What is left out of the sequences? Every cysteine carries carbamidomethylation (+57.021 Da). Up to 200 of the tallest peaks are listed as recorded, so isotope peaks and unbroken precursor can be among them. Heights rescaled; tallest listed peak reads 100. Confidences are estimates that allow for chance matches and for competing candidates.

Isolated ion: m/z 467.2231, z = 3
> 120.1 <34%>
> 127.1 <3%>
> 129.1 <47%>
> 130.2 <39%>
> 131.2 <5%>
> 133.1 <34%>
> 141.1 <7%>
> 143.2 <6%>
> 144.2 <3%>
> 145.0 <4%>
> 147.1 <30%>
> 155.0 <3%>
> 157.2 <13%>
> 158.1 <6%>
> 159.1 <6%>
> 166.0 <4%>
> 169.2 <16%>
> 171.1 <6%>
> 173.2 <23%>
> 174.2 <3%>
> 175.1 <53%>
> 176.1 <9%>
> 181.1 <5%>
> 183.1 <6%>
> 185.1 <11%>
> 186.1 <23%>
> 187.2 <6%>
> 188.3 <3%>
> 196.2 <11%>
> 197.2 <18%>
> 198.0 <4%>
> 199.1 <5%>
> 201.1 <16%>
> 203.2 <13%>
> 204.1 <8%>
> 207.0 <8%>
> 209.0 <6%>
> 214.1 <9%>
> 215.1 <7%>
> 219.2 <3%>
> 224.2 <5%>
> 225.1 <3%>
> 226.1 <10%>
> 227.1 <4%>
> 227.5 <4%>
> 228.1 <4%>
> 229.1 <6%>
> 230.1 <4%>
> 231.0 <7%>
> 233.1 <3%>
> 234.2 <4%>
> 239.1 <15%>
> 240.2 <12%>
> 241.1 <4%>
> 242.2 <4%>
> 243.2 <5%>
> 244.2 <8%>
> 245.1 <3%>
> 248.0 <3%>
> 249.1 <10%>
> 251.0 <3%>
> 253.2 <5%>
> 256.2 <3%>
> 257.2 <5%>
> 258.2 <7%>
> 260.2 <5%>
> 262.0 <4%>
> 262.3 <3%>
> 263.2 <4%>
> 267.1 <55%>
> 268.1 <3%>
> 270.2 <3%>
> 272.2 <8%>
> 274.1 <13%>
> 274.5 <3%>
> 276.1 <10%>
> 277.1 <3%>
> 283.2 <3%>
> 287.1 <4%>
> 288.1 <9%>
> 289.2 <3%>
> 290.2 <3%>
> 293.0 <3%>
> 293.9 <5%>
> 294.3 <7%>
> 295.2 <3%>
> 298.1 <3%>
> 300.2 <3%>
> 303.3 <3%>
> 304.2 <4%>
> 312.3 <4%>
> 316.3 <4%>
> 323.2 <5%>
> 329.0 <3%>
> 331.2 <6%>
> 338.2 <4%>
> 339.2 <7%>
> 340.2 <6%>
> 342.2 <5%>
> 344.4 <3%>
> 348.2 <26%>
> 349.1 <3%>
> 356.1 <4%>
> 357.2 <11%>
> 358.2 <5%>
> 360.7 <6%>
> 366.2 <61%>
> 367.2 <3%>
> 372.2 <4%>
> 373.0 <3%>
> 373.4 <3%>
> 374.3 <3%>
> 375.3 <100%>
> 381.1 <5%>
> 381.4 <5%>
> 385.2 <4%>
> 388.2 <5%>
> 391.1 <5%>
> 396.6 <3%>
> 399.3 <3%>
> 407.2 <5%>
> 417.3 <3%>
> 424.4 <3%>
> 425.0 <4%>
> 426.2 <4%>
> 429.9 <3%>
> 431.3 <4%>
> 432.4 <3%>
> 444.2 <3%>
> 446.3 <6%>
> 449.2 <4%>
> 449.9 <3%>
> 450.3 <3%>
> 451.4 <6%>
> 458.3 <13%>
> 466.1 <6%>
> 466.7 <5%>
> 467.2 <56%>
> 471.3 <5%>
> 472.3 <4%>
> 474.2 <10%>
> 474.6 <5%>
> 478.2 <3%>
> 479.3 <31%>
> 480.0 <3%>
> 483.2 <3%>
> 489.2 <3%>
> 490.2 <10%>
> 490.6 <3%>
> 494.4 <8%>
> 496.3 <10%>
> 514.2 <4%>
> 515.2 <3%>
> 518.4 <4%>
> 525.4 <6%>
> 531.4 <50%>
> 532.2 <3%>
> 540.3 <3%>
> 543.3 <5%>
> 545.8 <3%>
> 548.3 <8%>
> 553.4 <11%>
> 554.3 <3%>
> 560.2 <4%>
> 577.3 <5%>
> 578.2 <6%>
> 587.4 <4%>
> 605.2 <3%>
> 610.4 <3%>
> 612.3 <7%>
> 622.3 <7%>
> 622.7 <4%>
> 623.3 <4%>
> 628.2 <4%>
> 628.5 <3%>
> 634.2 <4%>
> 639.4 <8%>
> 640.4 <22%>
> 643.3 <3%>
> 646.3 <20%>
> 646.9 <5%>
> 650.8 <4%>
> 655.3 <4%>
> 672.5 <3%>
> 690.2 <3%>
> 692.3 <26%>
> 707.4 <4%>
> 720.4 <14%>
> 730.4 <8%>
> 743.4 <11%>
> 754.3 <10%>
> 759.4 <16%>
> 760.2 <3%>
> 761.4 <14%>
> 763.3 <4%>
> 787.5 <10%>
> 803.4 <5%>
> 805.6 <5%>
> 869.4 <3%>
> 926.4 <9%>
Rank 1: HEVLCDDGVTVR, probability 0.99
Modified residues: only the fixed ones
Molecular formula: C57H94N18O21S
Matched intensity: 30%
Backbone bonds with an ion: 10 of 11
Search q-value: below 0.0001
Organism: Prymnesium parvum
Annotation: y1-H2O at 157.2, y1 at 175.1, a2 at 239.1, b2-H2O at 249.1, b2 at 267.1, y2 at 274.1, b3-H2O at 348.2, y3-H2O at 357.2, b3 at 366.2, b3 isotope at 367.2, y3 at 375.3, y4 at 474.2, b4 at 479.3, y5 at 531.4, y5 isotope at 532.2, b5 at 639.4, y6 at 646.3, y7-H2O at 743.4, b6 at 754.3, y7 at 761.4, b8 at 926.4

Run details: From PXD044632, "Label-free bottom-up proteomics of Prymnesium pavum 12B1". Material from Prymnesium parvum was analysed. Sample conditions: strain: 12B1; material: lyophilized cell pellet; extract: tryptic peptides (urea/SDS lysate). Peptides were produced with trypsin as the protease. Note that the data were acquired on Orbitrap Fusion with HCD fragmentation. Fragment tolerance: 0.5 m/z.